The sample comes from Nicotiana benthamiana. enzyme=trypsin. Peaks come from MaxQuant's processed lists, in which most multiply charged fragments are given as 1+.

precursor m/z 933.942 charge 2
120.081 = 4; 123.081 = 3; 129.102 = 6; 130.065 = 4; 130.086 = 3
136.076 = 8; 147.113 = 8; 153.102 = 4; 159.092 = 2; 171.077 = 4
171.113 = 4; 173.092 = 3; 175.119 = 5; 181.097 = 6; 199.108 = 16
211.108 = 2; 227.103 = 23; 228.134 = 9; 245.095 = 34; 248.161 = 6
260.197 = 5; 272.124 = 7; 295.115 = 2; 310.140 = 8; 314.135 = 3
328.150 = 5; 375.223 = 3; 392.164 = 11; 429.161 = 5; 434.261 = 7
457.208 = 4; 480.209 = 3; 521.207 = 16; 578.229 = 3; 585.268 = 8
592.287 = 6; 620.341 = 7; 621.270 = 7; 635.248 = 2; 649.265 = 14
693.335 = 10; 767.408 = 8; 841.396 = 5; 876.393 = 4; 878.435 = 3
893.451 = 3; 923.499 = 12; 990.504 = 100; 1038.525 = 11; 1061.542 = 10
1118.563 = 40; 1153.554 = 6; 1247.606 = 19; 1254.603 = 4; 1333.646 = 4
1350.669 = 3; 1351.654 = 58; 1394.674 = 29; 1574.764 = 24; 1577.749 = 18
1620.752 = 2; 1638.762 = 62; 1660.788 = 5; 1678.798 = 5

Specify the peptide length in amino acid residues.
17 residues.

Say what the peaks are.
y1 +K 147.113, y2 +T 248.161, y4 +SV 434.261, y5 +W 620.341, y6 +F 767.408, y8 +GV 923.499, y9 +N(+0.98) 1038.525, y10 +D 1153.554, y11 +T 1254.603, y12 +P 1351.654, y14 +PE 1577.749, y15 +T 1678.798, y1-H2O 129.102, y1-NH3 130.086, y12-H2O 1333.646, y15-H2O 1660.788, b2-H2O 171.077, b3-H2O 272.124, int(TPE-H2O) 310.140, int(PTD) 314.135, int(TPE) 328.150, int(PTDN(+0.98)) 429.161, imm. F 120.081, imm. W 159.092

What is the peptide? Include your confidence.
TSTPEPTDN(+0.98)GVFWSVTK (prob. 0.99)

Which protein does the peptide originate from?
Peptide-N4-(N-acetyl-beta- glucosaminyl)asparagine amidase A-like (LOC104220039, A0A1U7W3D8, Nicotiana sylvestris), residues 119 to 135 (shared; other genes: 1).

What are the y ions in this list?
y1, y2, y4, y5, y6, y8, y9, y10, y11, y12, y14 and y15.

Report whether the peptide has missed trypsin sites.
Missed sites: 0.

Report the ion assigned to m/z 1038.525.
Ion: y9. m/z: 1038.525. Corresponds to the last 9 residues (NGVFWSVTK), charge 1+.